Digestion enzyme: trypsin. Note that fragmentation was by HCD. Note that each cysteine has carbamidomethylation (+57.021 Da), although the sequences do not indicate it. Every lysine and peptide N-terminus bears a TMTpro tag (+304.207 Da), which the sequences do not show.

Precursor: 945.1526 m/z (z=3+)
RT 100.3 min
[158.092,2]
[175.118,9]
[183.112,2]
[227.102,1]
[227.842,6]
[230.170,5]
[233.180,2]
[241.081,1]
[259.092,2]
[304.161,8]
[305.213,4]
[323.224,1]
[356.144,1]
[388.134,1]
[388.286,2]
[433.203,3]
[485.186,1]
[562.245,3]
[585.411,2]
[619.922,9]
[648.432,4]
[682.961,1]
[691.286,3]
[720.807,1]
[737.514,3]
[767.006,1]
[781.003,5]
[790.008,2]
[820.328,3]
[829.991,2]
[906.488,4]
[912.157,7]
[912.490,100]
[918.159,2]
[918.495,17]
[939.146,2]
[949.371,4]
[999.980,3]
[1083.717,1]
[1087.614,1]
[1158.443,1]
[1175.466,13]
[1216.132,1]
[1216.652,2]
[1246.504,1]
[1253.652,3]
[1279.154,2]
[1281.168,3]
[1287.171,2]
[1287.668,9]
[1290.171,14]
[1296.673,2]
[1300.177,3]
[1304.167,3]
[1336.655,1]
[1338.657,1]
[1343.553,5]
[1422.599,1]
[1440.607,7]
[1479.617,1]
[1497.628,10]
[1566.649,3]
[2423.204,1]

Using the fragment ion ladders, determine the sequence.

Precursor m/z 945.1526, charge 3+, neutral mass 2832.436 Da.

Beginning at water plus a proton (19.018), read the y ions from the C-terminus:
y1 175.118: +156.100 = R
y2 304.161: +129.043 = E
y3 433.203: +129.042 = E
y4 562.245: +129.042 = E
y5 691.286: +129.041 = E
y6 820.328: +129.042 = E
y7 949.371: +129.043 = E
y9 1175.466: +226.095 = a gap that may be E + P (this step gives no order)
y10 1246.504: +71.038 = A
y11 1343.553: +97.049 = P
y12 1440.607: +97.054 = P
y13 1497.628: +57.021 = G
Last y ion to whole peptide (MH+): 1335.82 = a stretch that the mass alone does not identify

Reading, N- to C-terminus: <gap 1335.82>GPPA<gap 226.095>EEEEEER (unresolved stretches are given as masses).

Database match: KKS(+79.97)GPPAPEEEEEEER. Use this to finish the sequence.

Gap 1335.82 -> (+304.21)-K(+304.21)K(+304.21)S(+79.97) (1335.810)
Gap 226.095 -> PE (226.095)
Total: 2832.436 Da calculated, 2832.436 Da from the precursor.

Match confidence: secure, 99%
What each peak is: 158.092 (y1-17); 175.118 (y1); 227.102 (int PE); 241.081 (int EE-18); 259.092 (int EE); 304.161 (y2); 305.213 (intact tag); 356.144 (int PEE); 388.134 (int EEE); 433.203 (y3); 485.186 (int PEEE); 562.245 (y4); 585.411 (b2^2+); 619.922 (b3-98^2+); 648.432 (b4-98^2+); 691.286 (y5); 720.807 (y12^2+); 737.514 (b1); 781.003 (b7-98^2+); 820.328 (y6); 829.991 (b7^2+); 912.490 (prec-98^3+); 939.146 (prec-18^3+); 949.371 (y7); 999.980 (y15-98^2+); 1087.614 (b12-98^2+); 1158.443 (y9-17); 1175.466 (y9); 1216.652 (b14-98^2+); 1246.504 (y10); 1281.168 (b15-98^2+); 1343.553 (y11); 1422.599 (y12-18); 1440.607 (y12); 1479.617 (y13-18); 1497.628 (y13); 1566.649 (y14-98)